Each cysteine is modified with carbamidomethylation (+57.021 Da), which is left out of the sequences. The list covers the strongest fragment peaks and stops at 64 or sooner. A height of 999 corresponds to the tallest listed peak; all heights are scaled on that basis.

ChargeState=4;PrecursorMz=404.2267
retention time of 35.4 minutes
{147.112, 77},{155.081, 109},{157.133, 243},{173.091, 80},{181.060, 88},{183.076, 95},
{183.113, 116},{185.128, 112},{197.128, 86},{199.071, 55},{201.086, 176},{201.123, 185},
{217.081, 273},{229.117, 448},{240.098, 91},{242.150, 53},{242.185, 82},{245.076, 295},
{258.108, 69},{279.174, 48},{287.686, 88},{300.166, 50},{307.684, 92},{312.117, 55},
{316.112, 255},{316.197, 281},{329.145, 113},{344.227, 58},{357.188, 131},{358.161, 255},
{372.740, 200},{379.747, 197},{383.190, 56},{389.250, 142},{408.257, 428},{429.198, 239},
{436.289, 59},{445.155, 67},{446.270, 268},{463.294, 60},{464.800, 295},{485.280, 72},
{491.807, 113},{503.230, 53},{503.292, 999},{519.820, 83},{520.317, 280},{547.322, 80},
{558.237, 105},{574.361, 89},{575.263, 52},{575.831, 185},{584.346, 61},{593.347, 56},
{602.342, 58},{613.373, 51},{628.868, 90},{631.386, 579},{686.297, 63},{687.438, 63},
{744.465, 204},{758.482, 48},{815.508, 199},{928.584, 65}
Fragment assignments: y1 (147.112) | int LA-CO (157.133) | int EA-CO (173.091) | int EA-H2O (183.076) | int LA (185.128) | int EA (201.086) | a2 (201.123) | int DE-CO (217.081) | b2 (229.117) | int EQ-H2O (240.098) | int QL (242.150) | int LK (242.185) | int DE (245.076) | int EQ (258.108) | int GK(gg) (300.166) | y5-NH3 2+ (307.684) | int DEA (316.112) | y5 2+ (316.197) | int AEQ (329.145) | int GGK(gg) (357.188) | b3 (358.161) | y6 2+ (372.740) | y2 (389.250) | y7 2+ (408.257) | b4 (429.198) | int DEAE (445.155) | y3 (446.270) | y8 2+ (464.800) | y4-H2O (485.280) | y4 (503.292) | y9-NH3 2+ (520.317) | b5 (558.237) | y10-H2O 2+ (584.346) | y10 2+ (593.347) | y11 2+ (628.868) | y5 (631.386) | b6 (686.297) | y6 (744.465) | y7 (815.508) | y8 (928.584)
Interpretation: LDEAEQLALKGGK(gg)K (tentative); LDEAEQIALKGGK(gg)K (tentative)
Leucine and isoleucine cannot be told apart here.
Measured neutral mass: 1612.878 Da

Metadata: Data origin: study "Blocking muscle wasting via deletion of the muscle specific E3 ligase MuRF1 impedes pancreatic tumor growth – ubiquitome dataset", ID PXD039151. Sample origin: Mus musculus. Sample details: material: tibialis anterior muscle (pooled); extract: diGly (K-ε-GG) ubiquitin remnant peptide enrichment. Protein cleavage by trypsin. Measured on Orbitrap Fusion Lumos (HCD).